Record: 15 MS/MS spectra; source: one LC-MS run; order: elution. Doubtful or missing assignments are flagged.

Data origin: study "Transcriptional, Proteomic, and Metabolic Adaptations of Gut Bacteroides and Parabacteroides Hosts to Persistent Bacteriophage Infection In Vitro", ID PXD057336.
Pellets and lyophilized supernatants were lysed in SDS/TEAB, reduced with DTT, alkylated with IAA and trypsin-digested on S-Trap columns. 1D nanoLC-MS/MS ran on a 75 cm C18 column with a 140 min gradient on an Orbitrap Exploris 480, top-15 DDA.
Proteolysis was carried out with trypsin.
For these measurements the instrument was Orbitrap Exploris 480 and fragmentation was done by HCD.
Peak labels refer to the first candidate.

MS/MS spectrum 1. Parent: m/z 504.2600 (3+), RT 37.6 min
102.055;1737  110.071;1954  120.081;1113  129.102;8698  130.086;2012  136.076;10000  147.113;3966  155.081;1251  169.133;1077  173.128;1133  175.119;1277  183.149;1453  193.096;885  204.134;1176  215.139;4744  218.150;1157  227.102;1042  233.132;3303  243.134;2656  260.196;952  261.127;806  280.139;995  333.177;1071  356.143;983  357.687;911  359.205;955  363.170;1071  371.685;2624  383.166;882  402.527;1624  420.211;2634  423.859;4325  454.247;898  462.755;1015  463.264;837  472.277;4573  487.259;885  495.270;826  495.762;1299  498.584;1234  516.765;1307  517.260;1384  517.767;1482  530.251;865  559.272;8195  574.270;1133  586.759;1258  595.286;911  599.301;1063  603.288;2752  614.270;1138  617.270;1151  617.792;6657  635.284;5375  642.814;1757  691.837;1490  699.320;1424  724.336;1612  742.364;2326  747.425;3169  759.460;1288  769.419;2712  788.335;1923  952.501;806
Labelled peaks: {"147.11": "y1", "204.13": "y2", "333.18": "y3", "559.27": "y5", "280.14": "y5++", "691.84": "y14++", "574.27": "b6", "742.36": "b8", "371.69": "b8++", "420.21": "b9++", "952.50": "b10", "129.10": "y1-H2O", "130.09": "y1-NH3", "516.77": "b11-NH3++", "498.58": "parent-NH3+++", "356.14": "int. PEE", "102.06": "imm. E", "110.07": "imm. H"}
Possible sequences:
1) KGPN(-nh3)HGPAPIPEEGK 0.70

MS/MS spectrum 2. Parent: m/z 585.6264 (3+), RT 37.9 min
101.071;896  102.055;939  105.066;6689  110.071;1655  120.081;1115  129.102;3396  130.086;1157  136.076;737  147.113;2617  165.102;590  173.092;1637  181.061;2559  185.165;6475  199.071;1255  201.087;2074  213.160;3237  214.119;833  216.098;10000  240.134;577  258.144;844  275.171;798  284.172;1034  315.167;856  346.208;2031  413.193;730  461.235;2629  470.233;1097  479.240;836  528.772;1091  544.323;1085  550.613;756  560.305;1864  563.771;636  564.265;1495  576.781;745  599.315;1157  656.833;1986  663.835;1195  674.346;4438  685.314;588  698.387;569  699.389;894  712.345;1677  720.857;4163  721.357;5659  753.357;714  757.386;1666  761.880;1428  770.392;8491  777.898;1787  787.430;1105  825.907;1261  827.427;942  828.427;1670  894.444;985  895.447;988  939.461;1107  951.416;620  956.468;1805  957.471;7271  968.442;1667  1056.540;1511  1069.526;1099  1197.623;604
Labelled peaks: {"147.11": "y1", "275.17": "y2", "346.21": "y3", "461.24": "y4", "560.31": "y5", "674.35": "y6", "787.43": "y7", "1069.53": "y10", "1197.62": "y11", "599.32": "y11++", "663.84": "y12++", "720.86": "y13++", "770.39": "y14++", "216.10": "b2", "315.17": "b3", "968.44": "b9", "129.10": "y1-H2O", "130.09": "y1-NH3", "258.14": "y2-NH3", "712.35": "y13-NH3++", "761.88": "y14-NH3++", "825.91": "y15-NH3++", "199.07": "b2-NH3", "951.42": "b9-NH3", "214.12": "int. VN", "101.07": "imm. Q", "102.06": "imm. E", "721.36": "y13++ M+1"}
Possible sequences:
1) SQVNEKN(-nh3)GQINVDAQK 0.45
2) SQVNEKNGQ(-nh3)INVDAQK 0.30
Localization is not certain.

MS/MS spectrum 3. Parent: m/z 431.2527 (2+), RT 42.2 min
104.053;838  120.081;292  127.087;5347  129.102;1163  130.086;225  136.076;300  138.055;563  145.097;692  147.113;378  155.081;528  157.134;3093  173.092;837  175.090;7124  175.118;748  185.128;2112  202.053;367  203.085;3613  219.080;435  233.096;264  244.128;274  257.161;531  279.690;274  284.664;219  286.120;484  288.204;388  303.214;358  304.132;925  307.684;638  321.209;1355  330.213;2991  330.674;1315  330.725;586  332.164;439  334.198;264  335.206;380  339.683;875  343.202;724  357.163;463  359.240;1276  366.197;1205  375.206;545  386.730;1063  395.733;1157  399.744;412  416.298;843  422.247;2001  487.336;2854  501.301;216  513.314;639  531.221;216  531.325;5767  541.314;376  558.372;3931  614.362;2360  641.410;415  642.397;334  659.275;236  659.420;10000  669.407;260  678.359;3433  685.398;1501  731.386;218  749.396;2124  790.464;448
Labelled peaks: {"147.11": "y1", "303.21": "y2", "416.30": "y3", "487.34": "y4", "558.37": "y5", "279.69": "y5++", "659.42": "y6", "330.21": "y6++", "790.46": "y7", "395.73": "y7++", "203.09": "b2", "304.13": "b3", "129.10": "y1-H2O", "130.09": "y1-NH3", "641.41": "y6-H2O", "642.40": "y6-NH3", "321.21": "y6-H2O++", "386.73": "y7-H2O++", "286.12": "b3-H2O", "357.16": "b4-H2O", "175.09": "a2", "422.25": "parent-H2O++", "145.10": "int. TA-CO", "155.08": "int. TA-H2O", "157.13": "int. AI-CO", "173.09": "int. TA", "185.13": "int. AI", "233.10": "int. MT", "244.13": "int. TAA", "104.05": "imm. M"}
Possible sequences:
1) AMTAAIRK 0.99
Error: +0.7 ppm | Share of listed intensity explained: 59% | Backbone bonds with an ion: 7 of 7 | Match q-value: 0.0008 | Cleavage: one end was not made by the enzyme

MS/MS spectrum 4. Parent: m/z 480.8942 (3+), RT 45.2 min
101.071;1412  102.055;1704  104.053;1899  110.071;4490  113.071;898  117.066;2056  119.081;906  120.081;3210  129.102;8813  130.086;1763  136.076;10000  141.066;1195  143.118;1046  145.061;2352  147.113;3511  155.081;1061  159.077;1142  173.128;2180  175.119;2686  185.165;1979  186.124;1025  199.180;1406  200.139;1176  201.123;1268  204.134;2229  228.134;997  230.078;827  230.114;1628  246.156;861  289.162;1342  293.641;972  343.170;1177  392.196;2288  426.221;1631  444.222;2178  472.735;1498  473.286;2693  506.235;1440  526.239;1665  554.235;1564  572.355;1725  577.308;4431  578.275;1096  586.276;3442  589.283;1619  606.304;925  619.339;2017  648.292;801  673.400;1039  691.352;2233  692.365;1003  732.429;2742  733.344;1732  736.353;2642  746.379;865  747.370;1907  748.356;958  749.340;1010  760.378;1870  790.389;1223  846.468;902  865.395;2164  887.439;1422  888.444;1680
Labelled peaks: {"147.11": "y1", "204.13": "y2", "392.20": "y4", "790.39": "y8", "887.44": "y9", "444.22": "y9++", "159.08": "b2", "554.24": "b5", "129.10": "y1-H2O", "130.09": "y1-NH3", "186.12": "y2-H2O", "141.07": "b2-H2O", "526.24": "a5", "104.05": "imm. M", "110.07": "imm. H", "120.08": "imm. F"}
Possible sequences:
1) GTE(-h2o)FHPGNNIGMGK 0.75
2) GT(-h2o)EFHPGNNIGMGK 0.15
Localization is not certain.
Protein match: Large ribosomal subunit protein bL27 (rpmA, A0A3E4KZW0)

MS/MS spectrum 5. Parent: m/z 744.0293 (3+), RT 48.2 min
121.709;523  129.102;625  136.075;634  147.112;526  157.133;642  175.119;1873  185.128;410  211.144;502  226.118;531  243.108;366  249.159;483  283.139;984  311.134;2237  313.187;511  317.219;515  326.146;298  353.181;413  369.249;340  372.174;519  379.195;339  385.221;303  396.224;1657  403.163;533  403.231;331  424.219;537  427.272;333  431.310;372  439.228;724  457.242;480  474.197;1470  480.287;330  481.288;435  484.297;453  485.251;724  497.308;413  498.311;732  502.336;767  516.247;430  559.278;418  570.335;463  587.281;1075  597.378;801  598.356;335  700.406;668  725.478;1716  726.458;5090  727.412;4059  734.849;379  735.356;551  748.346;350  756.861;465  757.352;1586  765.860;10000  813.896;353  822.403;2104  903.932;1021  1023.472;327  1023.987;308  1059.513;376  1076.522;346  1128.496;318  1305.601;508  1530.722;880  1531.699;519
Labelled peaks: {"147.11": "y1", "403.23": "y3", "1076.52": "y9", "1305.60": "y11", "1530.72": "y13", "765.86": "y13++", "822.40": "y14++", "903.93": "y15++", "1023.47": "y18++", "185.13": "b2", "353.18": "b4", "424.22": "b5", "587.28": "b6", "129.10": "y1-H2O", "385.22": "y3-H2O", "1059.51": "y9-NH3", "756.86": "y13-H2O++", "757.35": "y13-NH3++", "813.90": "y14-NH3++", "157.13": "a2", "396.22": "a5", "311.13": "int. AN(-nh3)AA", "403.16": "int. N(-nh3)AAY", "136.08": "imm. Y"}
Possible sequences:
1) LAN(-nh3)AAYIPQNDNTNKTDQQK 0.40

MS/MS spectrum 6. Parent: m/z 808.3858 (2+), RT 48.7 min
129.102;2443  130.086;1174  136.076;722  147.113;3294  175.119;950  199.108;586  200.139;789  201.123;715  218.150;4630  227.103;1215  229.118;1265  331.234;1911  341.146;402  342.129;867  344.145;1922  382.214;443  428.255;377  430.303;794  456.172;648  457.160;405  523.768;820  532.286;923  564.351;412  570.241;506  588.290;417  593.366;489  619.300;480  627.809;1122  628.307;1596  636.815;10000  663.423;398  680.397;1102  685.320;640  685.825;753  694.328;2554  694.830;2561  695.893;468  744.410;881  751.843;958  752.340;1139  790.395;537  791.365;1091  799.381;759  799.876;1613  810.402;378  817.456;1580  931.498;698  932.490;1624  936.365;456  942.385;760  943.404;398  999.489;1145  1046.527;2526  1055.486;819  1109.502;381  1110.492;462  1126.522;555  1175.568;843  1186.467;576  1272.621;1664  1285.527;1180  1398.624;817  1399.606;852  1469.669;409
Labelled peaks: {"147.11": "y1", "218.15": "y2", "331.23": "y3", "430.30": "y4", "593.37": "y5", "680.40": "y6", "817.46": "y7", "931.50": "y8", "1046.53": "y9", "523.77": "y9++", "1175.57": "y10", "588.29": "y10++", "1272.62": "y11", "636.82": "y11++", "694.33": "y12++", "751.84": "y13++", "229.12": "b2", "344.15": "b3", "570.24": "b5", "936.37": "b8", "1186.47": "b10", "1285.53": "b11", "1398.62": "b12", "129.10": "y1-H2O", "130.09": "y1-NH3", "200.14": "y2-H2O", "627.81": "y11-H2O++", "628.31": "y11-NH3++", "685.32": "y12-H2O++", "201.12": "a2", "799.38": "parent-H2O++", "799.88": "parent-NH3++", "199.11": "int. PE-CO", "227.10": "int. PE", "342.13": "int. DPE", "456.17": "int. PEN(deam)N", "136.08": "imm. Y", "685.83": "y12-H2O++ M+1", "694.83": "y12++ M+1", "752.34": "y13++ M+1"}
Possible sequences:
1) IDDPEN(deam)NHSYVIAK 0.55
2) IDDPENN(deam)HSYVIAK 0.40
Localization is not certain.

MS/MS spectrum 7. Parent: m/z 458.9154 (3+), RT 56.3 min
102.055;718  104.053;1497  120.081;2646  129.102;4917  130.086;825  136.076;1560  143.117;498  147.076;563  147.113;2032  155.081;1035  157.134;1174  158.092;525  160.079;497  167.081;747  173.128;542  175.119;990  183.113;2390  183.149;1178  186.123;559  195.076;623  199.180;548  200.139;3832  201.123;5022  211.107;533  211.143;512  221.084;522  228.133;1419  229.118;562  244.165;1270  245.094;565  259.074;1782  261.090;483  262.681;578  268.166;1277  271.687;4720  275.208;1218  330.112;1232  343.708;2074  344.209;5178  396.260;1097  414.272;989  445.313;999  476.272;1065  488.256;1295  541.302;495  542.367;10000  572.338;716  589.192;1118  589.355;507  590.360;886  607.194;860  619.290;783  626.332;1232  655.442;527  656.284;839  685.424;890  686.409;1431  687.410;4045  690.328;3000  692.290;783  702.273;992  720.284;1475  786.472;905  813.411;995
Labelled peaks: {"147.11": "y1", "275.21": "y2", "445.31": "y4", "542.37": "y5", "271.69": "y5++", "720.28": "b7", "129.10": "y1-H2O", "130.09": "y1-NH3", "259.07": "b2-H2O", "330.11": "b3-H2O", "589.19": "b6-H2O", "656.28": "b7-CH4SO", "702.27": "b7-H2O", "102.06": "a1", "692.29": "a7", "268.17": "int. IPG", "396.26": "int. PGIK", "104.05": "imm. M"}
Possible sequences:
1) EM(ox)ASN(deam)GLIPGIKK 0.95
Error: +1.4 ppm | Share of listed intensity explained: 39% | Backbone bonds with an ion: 5 of 12 | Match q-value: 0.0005 | Protein match: Small ribosomal subunit protein uS14 (rpsN, A0A6N2REK5)

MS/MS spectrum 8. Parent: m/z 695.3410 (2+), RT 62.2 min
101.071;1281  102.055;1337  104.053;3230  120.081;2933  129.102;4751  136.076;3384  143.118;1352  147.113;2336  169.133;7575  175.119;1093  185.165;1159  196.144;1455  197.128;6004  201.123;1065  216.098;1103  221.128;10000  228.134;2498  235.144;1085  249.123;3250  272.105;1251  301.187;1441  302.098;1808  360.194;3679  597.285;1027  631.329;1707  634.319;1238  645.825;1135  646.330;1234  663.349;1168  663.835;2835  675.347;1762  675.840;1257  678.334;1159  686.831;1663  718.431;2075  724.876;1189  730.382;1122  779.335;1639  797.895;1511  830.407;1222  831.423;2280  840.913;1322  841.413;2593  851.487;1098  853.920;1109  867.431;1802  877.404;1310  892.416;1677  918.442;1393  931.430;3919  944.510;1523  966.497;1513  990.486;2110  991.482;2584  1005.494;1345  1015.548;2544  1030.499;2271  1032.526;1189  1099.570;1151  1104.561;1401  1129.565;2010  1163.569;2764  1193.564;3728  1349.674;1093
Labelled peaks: {"147.11": "y1", "931.43": "y8", "1030.50": "y9", "1193.56": "y10", "597.29": "y10++", "197.13": "b2", "360.19": "b3", "129.10": "y1-H2O", "867.43": "y8-CH4SO", "966.50": "y9-CH4SO", "1129.57": "y10-CH4SO", "169.13": "a2", "663.35": "parent-CH4SO++", "686.83": "parent-NH3++", "102.06": "imm. E", "104.05": "imm. M", "136.08": "imm. Y"}
Possible sequences:
1) PVYVTENM(ox)VGHK 0.50

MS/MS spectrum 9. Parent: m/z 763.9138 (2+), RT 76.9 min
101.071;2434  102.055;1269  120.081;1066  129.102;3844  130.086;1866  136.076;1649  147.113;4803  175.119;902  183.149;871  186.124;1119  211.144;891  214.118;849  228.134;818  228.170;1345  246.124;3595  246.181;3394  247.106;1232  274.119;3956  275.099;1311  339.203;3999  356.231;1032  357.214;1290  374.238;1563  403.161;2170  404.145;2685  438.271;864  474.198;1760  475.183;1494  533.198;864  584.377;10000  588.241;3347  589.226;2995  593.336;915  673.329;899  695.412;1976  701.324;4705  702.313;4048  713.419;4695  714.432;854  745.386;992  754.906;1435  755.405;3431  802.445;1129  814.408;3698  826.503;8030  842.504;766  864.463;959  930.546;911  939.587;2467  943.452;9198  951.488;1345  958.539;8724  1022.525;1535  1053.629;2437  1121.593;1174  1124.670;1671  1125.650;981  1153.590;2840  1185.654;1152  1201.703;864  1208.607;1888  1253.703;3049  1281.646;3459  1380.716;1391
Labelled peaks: {"147.11": "y1", "246.18": "y2", "374.24": "y3", "584.38": "y5", "713.42": "y6", "357.21": "y6++", "826.50": "y7", "939.59": "y8", "1053.63": "y9", "1124.67": "y10", "403.16": "b3", "474.20": "b4", "588.24": "b5", "701.32": "b6", "814.41": "b7", "943.45": "b8", "1153.59": "b10", "1281.65": "b11", "1380.72": "b12", "129.10": "y1-H2O", "130.09": "y1-NH3", "228.17": "y2-H2O", "356.23": "y3-H2O", "695.41": "y6-H2O", "274.12": "b2-H2O", "275.10": "b2-NH3", "101.07": "a1", "673.33": "a6", "754.91": "parent-H2O++", "755.41": "parent-NH3++", "183.15": "int. PL-CO", "211.14": "int. PL", "228.13": "int. NI", "339.20": "int. PLQ", "438.27": "int. PLQV", "102.06": "imm. E", "136.08": "imm. Y"}
Possible sequences:
1) QYE(-h2o)ANIIEPLQVK 0.80

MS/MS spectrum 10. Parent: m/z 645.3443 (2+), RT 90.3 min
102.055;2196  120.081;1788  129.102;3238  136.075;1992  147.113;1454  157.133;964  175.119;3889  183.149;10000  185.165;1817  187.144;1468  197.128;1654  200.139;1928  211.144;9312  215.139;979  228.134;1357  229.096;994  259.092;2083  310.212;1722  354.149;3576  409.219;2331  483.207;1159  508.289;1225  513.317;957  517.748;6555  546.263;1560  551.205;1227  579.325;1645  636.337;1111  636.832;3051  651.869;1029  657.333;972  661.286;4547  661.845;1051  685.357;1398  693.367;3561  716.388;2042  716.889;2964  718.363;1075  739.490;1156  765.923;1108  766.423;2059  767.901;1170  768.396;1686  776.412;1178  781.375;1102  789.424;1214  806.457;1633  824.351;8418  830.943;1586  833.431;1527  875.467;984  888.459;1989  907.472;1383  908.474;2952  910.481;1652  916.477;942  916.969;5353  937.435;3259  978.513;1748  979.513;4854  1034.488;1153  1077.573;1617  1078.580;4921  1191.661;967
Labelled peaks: nothing assigned
Possible sequences: unidentified

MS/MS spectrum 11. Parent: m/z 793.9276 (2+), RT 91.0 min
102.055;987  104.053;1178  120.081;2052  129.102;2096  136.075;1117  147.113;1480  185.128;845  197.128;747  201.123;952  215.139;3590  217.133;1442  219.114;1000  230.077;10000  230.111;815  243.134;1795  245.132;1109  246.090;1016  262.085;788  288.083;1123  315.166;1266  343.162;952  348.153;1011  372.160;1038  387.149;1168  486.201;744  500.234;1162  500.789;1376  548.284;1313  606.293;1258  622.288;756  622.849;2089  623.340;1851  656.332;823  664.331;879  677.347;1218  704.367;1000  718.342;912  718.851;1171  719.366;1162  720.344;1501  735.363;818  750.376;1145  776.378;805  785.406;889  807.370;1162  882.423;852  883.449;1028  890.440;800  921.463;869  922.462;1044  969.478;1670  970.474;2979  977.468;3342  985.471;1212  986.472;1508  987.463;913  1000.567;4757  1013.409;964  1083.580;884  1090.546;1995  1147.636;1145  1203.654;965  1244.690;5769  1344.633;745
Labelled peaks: {"147.11": "y1", "677.35": "y6", "1000.57": "y9", "500.79": "y9++", "1147.64": "y10", "1244.69": "y11", "622.85": "y11++", "230.08": "b2", "343.16": "b3", "129.10": "y1-H2O", "315.17": "a3", "785.41": "parent-NH3++", "120.08": "imm. F"}
Possible sequences:
1) NN(deam)LPFPLIADTDKK 0.45
2) N(deam)NLPFPLIADTDKK 0.40
Localization is not certain.

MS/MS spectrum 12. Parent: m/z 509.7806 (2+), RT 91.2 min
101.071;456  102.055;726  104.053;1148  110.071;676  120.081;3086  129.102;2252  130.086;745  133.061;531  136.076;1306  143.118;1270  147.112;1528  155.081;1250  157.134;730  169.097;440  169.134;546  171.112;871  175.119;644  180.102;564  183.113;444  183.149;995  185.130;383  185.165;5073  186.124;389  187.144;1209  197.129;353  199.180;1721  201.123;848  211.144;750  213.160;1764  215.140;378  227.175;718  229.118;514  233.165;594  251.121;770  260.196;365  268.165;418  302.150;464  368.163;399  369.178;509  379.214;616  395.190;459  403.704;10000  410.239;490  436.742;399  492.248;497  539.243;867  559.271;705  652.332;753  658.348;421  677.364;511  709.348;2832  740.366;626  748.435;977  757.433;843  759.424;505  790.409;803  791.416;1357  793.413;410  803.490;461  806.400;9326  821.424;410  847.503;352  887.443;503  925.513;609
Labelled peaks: {"539.24": "y5", "652.33": "y6", "709.35": "y7", "806.40": "y8", "213.16": "b2", "185.17": "a2", "268.17": "int. LPG", "410.24": "int. PGIAA"}
Possible sequences:
1) VLPGIAAINE + a sodium ion in place of a proton (+21.982 Da) (site open) 0.40

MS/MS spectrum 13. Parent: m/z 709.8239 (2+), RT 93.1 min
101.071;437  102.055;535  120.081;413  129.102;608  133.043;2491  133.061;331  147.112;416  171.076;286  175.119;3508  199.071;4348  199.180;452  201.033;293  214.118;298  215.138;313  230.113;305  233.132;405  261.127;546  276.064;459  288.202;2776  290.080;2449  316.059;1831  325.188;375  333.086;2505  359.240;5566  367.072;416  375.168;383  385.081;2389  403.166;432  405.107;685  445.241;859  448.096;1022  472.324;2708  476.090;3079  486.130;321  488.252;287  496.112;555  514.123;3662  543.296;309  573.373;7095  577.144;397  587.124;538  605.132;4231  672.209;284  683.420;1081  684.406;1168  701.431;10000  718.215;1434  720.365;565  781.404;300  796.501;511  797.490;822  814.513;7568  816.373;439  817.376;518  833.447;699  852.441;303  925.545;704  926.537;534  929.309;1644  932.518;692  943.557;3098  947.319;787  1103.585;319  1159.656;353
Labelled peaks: {"175.12": "y1", "288.20": "y2", "359.24": "y3", "472.32": "y4", "573.37": "y5", "701.43": "y6", "814.51": "y7", "943.56": "y8", "1103.59": "y9", "201.03": "b2", "316.06": "b3", "476.09": "b4", "605.13": "b5", "718.22": "b6", "947.32": "b8", "683.42": "y6-H2O", "684.41": "y6-NH3", "796.50": "y7-H2O", "797.49": "y7-NH3", "925.55": "y8-H2O", "926.54": "y8-NH3", "543.30": "y9-H2O++", "587.12": "b5-H2O", "929.31": "b8-H2O", "448.10": "a4", "215.14": "int. TL", "230.11": "int. QT", "276.06": "int. DC(cam)", "290.08": "int. C(cam)E", "333.09": "int. GDC(cam)", "403.17": "int. C(cam)EL", "405.11": "int. DC(cam)E", "101.07": "imm. Q", "102.06": "imm. E", "133.04": "imm. C(cam)"}
Possible sequences:
1) C(pyrocam)GDC(cam)ELQTLALR 0.75

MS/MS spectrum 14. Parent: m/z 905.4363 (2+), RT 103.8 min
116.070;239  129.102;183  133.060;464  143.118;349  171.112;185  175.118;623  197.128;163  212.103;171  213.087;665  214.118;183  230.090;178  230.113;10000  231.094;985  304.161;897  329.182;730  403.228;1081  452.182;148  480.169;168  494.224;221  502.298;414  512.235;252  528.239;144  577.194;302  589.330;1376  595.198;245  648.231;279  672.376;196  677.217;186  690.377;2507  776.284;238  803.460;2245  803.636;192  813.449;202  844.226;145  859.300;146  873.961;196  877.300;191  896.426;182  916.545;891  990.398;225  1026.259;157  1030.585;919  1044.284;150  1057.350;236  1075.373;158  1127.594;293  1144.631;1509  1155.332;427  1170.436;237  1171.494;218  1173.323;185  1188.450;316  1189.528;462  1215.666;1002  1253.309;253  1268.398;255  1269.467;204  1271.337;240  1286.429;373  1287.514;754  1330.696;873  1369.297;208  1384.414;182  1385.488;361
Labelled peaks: {"175.12": "y1", "304.16": "y2", "403.23": "y3", "502.30": "y4", "589.33": "y5", "690.38": "y6", "803.46": "y7", "916.55": "y8", "1030.59": "y9", "1144.63": "y10", "1215.67": "y11", "1330.70": "y12", "171.11": "b2", "595.20": "b6", "1127.59": "y10-NH3", "577.19": "b6-H2O", "648.23": "b7-H2O", "877.30": "b9-NH3", "143.12": "a2", "896.43": "parent-H2O++"}
Possible sequences:
1) GIC(triox)GTDANNLLTSVVER 0.45
2) GLC(triox)GTDANNLLTSVVER 0.45
These differ only by I and L, which have the same mass.

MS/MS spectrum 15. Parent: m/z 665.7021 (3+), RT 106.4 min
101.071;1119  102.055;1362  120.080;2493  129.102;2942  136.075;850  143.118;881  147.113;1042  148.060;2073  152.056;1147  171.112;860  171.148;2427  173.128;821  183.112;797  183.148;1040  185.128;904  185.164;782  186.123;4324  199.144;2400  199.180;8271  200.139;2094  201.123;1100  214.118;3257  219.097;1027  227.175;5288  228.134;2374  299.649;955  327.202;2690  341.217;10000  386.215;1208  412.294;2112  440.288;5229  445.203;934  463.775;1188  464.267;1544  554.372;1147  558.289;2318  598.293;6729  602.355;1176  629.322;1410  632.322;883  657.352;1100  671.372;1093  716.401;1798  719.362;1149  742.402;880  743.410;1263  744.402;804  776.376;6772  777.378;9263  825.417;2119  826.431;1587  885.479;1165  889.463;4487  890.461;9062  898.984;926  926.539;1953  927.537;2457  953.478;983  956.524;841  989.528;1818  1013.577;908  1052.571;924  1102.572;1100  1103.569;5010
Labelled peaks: {"386.22": "y3", "598.29": "y5", "299.65": "y5++", "825.42": "y7", "953.48": "y8", "199.14": "b2", "558.29": "b5", "671.37": "b6", "889.46": "y16-H2O++", "171.15": "a2", "101.07": "imm. Q", "120.08": "imm. F"}
Possible sequences:
1) VVFPDLVTAVQNLPDNPR isolated at M+1 0.80